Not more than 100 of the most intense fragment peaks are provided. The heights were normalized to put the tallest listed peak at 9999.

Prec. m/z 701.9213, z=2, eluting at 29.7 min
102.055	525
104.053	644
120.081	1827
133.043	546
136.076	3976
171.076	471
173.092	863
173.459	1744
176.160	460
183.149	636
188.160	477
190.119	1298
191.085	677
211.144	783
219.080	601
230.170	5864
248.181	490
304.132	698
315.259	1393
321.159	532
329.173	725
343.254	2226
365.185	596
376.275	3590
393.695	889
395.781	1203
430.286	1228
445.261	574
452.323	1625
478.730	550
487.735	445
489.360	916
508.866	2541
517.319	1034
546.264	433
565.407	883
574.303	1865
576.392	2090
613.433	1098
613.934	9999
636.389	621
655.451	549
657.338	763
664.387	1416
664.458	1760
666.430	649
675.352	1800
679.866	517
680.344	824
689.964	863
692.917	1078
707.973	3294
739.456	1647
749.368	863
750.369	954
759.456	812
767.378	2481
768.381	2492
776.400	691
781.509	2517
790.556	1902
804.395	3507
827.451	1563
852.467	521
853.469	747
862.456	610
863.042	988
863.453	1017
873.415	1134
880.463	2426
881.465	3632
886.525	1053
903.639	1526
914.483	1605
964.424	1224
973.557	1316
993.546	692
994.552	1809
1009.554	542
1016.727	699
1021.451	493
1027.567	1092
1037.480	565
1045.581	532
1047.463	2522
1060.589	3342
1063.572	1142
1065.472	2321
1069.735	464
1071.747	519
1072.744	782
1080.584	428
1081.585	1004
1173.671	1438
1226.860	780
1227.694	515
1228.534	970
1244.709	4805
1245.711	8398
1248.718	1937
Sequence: [TMT6plex]-LSSFYSLK[TMT6plex]
Estimated confidence: secure
PTMs: a TMT 6/10/11-plex tag on the N-terminus and a TMT 6/10/11-plex tag on K8; Chemical formula: C61[13C]8H109N11[15N]2O17; Calculated monoisotopic mass: 1401.8273 Da; Bonds covered: 7 of 7; Organism: Homo sapiens; Measured neutral mass: 1401.828 Da; Order taken from the database: none
Matched peaks:
imm F 120.081
imm Y 136.076
tag ion 230.170
a1 315.259
b1 343.254
y1 376.275
b2 430.286
y2 489.360
b3 517.319
y3 576.392
a4 636.389
b4 664.387
p-H2O++ 692.917
y4 739.456
b5 827.451
y5 886.525
b6 914.483
y6 973.557
b7-H2O 1009.554
b7 1027.567
y7 1060.589

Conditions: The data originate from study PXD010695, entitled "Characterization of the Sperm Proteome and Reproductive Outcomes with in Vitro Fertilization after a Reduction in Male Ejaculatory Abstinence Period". Species of origin: Homo sapiens. Experimental condition: material: sperm from semen; clinical group: normal. The protein sample was treated with trypsin for digestion. The instrument in this experiment was Orbitrap Fusion; ions were fragmented by HCD.